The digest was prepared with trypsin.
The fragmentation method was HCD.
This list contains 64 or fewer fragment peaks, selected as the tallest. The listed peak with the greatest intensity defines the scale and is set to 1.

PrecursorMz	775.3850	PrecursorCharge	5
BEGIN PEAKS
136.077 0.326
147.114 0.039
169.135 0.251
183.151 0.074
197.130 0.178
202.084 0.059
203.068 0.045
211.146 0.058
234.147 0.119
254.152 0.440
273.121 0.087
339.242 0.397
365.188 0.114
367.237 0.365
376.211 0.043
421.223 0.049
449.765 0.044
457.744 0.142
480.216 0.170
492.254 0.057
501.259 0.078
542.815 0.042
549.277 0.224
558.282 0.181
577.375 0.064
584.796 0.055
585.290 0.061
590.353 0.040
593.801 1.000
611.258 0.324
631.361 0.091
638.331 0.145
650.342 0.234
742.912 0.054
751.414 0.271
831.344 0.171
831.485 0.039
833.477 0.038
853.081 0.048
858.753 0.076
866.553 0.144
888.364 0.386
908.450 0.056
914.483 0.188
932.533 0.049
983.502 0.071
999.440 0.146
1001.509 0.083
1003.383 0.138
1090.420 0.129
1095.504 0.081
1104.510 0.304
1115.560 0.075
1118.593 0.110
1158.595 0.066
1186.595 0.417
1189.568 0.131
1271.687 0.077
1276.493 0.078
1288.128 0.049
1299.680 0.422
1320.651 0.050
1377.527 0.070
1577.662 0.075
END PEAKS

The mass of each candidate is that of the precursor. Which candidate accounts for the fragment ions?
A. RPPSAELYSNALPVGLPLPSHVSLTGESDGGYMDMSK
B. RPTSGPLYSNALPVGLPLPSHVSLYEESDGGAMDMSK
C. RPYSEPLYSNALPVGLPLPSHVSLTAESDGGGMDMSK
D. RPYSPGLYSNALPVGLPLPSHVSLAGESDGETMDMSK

A, sequence RPPSAELYSNALPVGLPLPSHVSLTGESDGGYMDMSK.

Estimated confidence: almost certain, 99%
Identified fragments:
136.08 → immonium Y
147.11 → y1
169.14 → internal-PV-CO
183.15 → internal-LP-CO
197.13 → internal-PV
202.08 → internal-SN
203.07 → internal-SD
211.15 → internal-LP
234.15 → y2
254.15 → internal-PVG
273.12 → internal-SNA
365.19 → y3
367.24 → internal-LPVG
376.21 → b7²⁺
421.22 → b4-NH3
457.74 → b8²⁺
480.22 → y4
501.26 → b9²⁺
549.28 → b10-H2O²⁺
558.28 → b10²⁺
577.38 → internal-PVGLPL
584.80 → b11-H2O²⁺
585.29 → b11-NH3²⁺
593.80 → b11²⁺
611.26 → y5
631.36 → internal-PLPSHV
638.33 → b6
650.34 → b12²⁺
751.41 → b7
831.34 → y7
858.75 → y25³⁺
888.36 → y8
914.48 → b8
983.50 → b9-H2O
999.44 → y19²⁺
1001.51 → b9
1090.42 → y10
1095.50 → y21-H2O²⁺
1104.51 → y21²⁺
1115.56 → b10
1158.60 → a11
1186.60 → b11
1189.57 → y23²⁺
1271.69 → a12
1276.49 → y12
1299.68 → b12
1577.66 → y15